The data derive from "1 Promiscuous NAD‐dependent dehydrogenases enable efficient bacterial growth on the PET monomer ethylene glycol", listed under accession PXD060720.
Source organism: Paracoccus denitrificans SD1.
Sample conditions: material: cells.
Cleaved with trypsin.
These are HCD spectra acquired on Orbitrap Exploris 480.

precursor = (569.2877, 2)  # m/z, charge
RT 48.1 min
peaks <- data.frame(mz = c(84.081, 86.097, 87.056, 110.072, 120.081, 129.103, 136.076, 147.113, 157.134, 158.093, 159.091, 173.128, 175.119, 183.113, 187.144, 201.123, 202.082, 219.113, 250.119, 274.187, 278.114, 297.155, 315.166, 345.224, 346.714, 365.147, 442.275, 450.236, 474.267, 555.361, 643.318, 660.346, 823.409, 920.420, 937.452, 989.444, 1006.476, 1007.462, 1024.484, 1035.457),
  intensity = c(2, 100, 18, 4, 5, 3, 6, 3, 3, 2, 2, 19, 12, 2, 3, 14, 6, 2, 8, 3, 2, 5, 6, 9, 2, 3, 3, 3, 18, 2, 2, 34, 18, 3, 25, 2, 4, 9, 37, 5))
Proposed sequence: ISNYWEAVR
Certainty: 99%
Other contenders: none in contention
Modified residues: none
Mass error: -0.5 ppm
Explained intensity: 90%
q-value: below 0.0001
Protein's organism: Paracoccus denitrificans
Ion assignments: [(86.097, "Imm-L/I"), (1024.484, "y8"), (660.346, "y5"), (937.452, "y7"), (173.128, "a2"), (823.409, "y6"), (87.056, "Imm-N"), (474.267, "y4"), (201.123, "b2"), (175.119, "y1"), (345.224, "y3"), (1007.462, "y8-NH3"), (250.119, "internal-NY-CO"), (315.166, "b3"), (136.076, "Imm-Y"), (202.082, "internal-SN"), (297.155, "b3-H2O"), (1006.476, "y8-H2O"), (920.420, "y7-NH3"), (274.187, "y2"), (365.147, "internal-SNY"), (159.091, "Imm-W"), (278.114, "internal-NY"), (183.113, "b2-H2O"), (643.318, "y5-NH3"), (158.093, "y1-NH3")]